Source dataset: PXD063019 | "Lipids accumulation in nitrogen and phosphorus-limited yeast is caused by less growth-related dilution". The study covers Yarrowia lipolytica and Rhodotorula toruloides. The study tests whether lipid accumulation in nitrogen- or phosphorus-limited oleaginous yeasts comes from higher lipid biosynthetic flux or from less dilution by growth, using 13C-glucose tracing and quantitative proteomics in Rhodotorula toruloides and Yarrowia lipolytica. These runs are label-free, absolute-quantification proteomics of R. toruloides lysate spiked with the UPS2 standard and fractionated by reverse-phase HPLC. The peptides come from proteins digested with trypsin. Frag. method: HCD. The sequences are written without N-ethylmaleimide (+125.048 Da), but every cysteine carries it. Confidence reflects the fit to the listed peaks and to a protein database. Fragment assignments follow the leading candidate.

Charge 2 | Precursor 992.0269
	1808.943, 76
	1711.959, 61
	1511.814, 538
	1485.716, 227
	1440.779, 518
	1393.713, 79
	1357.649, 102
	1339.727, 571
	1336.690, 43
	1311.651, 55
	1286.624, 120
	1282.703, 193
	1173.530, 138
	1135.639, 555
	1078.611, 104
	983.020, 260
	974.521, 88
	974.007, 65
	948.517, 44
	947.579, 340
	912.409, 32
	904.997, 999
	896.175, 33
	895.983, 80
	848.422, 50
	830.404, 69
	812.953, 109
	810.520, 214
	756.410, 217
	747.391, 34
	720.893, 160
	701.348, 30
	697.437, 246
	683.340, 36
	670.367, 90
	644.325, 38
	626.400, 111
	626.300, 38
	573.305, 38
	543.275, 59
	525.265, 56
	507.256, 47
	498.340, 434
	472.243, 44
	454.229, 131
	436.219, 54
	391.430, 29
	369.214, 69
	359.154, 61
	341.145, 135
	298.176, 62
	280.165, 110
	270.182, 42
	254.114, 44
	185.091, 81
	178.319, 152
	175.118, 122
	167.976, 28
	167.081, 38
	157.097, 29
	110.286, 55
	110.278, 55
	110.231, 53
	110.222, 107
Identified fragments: {"y17++": 904.997, "y12": 1339.727, "y10": 1135.639, "y14": 1511.814, "y13": 1440.779, "y4": 498.340, "y8": 947.579, "precursor-H2O++": 983.020, "y6": 697.437, "b15": 1485.716, "y14++": 756.410, "y7": 810.520, "y11": 1282.703, "y13++": 720.893, "b12": 1173.530, "b4-H2O": 341.145, "b5-H2O": 454.229, "y1": 175.118, "b13": 1286.624, "y5": 626.400, "int PSI-H2O": 280.165, "y15++": 812.953, "y9": 1078.611, "b14": 1357.649, "y12++": 670.367, "int SP": 185.091, "b18": 1808.943, "int PSIA": 369.214, "b9-H2O": 830.404, "int PSI": 298.176, "y16": 1711.959, "b4": 359.154, "b6": 543.275, "b6-H2O": 525.265, "b9": 848.422, "b5": 472.243, "y18++": 948.517, "b3-H2O": 254.114, "int SP-H2O": 167.081, "b7": 644.325, "b8-H2O": 683.340, "b8": 701.348, "int SP-CO": 157.097}
Peptide call: SSPSIATGFGMHLAQPLLR - 0.99
PTMs: none | Elemental formula: C88H143N25O25S | Theoretical neutral mass: 1982.0408 Da | Mass error: -0.8 ppm | Share of listed intensity explained: 86% | Bonds covered: 16 of 18 | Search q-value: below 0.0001 | Measured neutral mass: 1982.039 Da | Termini: one end was not made by the enzyme | Order not fixed by the main ion series: P16-L18